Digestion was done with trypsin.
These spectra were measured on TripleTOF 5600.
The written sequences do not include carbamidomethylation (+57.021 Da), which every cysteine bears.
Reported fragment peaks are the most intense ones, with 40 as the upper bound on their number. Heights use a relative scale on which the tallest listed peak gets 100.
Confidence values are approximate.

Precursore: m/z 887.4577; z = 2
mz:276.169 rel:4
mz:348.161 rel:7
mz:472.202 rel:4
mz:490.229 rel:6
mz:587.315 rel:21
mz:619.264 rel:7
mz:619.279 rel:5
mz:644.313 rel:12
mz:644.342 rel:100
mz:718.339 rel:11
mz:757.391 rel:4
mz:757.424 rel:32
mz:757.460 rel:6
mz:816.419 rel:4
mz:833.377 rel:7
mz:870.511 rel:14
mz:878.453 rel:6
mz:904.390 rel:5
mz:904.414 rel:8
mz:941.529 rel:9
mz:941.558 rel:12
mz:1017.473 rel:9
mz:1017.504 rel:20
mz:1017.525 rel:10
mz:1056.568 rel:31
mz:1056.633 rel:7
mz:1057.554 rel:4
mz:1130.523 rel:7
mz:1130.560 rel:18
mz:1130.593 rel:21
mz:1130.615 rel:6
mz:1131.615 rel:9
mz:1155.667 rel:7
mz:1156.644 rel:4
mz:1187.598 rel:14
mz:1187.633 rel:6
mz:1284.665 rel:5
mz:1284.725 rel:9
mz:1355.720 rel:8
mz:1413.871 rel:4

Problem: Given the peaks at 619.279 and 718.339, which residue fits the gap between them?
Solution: The difference is 99.060, which corresponds to valine (V), residue mass 99.068.

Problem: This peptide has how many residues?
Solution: The peptide is 17 residues long.

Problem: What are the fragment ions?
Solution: y2 at 276.169 | y5 at 587.315 | y6 at 644.342 | y7 at 757.424 | y8 at 870.511 | y9 at 941.529 | y10 at 1056.568 | y13 at 1355.720 | y15 2+ at 816.419 | b5 at 490.229 | b6 at 619.279 | b7 at 718.339 | b8 at 833.377 | b9 at 904.414 | b10 at 1017.504 | b11 at 1130.560 | b12 at 1187.598 | b13 at 1284.665 | precursor-H2O 2+ at 878.453

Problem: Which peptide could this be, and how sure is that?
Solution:
  AAFEAEVDALIGPDVTR: almost certain

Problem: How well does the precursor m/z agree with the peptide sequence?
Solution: m/z (calc) = 887.4545; error = +3.6 ppm.

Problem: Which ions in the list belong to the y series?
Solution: y2, y5, y6, y7, y8, y9, y10, y13 and y15.

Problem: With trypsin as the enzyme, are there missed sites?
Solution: Count: 0.

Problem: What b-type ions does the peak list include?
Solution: b5, b6, b7, b8, b9, b10, b11, b12 and b13.